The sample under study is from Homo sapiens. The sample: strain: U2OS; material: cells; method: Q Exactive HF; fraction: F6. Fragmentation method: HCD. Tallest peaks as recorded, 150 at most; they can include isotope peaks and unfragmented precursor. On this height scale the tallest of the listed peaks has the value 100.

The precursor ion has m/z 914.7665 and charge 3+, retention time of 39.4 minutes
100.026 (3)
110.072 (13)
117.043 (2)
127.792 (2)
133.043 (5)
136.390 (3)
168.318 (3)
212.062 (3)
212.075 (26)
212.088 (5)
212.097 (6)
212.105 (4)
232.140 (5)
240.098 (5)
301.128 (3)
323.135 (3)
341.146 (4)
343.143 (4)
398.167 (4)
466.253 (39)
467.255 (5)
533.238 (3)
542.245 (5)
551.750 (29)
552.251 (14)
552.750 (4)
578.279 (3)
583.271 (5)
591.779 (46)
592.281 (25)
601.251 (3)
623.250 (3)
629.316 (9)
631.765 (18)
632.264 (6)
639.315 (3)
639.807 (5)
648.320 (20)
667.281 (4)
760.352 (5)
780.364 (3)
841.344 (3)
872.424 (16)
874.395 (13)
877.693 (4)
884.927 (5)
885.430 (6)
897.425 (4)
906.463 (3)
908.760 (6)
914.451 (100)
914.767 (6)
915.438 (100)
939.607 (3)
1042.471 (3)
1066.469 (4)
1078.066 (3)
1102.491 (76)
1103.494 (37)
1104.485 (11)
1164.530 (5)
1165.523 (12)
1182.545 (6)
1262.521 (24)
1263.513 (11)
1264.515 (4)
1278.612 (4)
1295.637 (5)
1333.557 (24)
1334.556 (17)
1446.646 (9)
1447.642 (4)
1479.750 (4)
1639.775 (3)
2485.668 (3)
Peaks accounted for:
| m/z | ion |
|---|---|
| 232.14 | y2 +GR |
| 466.25 | y4 +PH |
| 629.32 | y5 +Y |
| 760.35 | y6 +M |
| 874.40 | y7 +N |
| 1102.49 | y9 +PM |
| 551.75 | y9(2+) |
| 1262.52 | y10 +C(cam) |
| 631.77 | y10(2+) |
| 1333.56 | y11 +A |
| 667.28 | y11(2+) |
| 1446.65 | y12 +L |
| 780.36 | y13(2+) +L |
| 623.25 | y10-17(2+) |
| 908.76 | p-18(3+) |
| 914.77 | p(3+) |
| 343.14 | int(PMN) |
| 110.07 | imm. H |
| 133.04 | imm. C(cam) |
| 467.26 | y4 M+1 |
| 552.25 | y9(2+) M+1 |
| 552.75 | y9(2+) M+2 |
| 632.26 | y10(2+) M+1 |
| 1103.49 | y9 M+1 |
| 1334.56 | y11 M+1 |
| 1447.64 | y12 M+1 |
Ranking:
- N(deam)SPRQGNSKNVLLAC(cam)PMNMYPHGR | doubtful
- NSPRQGNSKN(deam)VLLAC(cam)PMNMYPHGR | doubtful
- NSPRQ(deam)GNSKNVLLAC(cam)PMNMYPHGR | doubtful
- NSPRQGN(deam)SKNVLLAC(cam)PMNMYPHGR | doubtful
Same sequence; the site is what is uncertain.
Precursor neutral mass: 2741.278 Da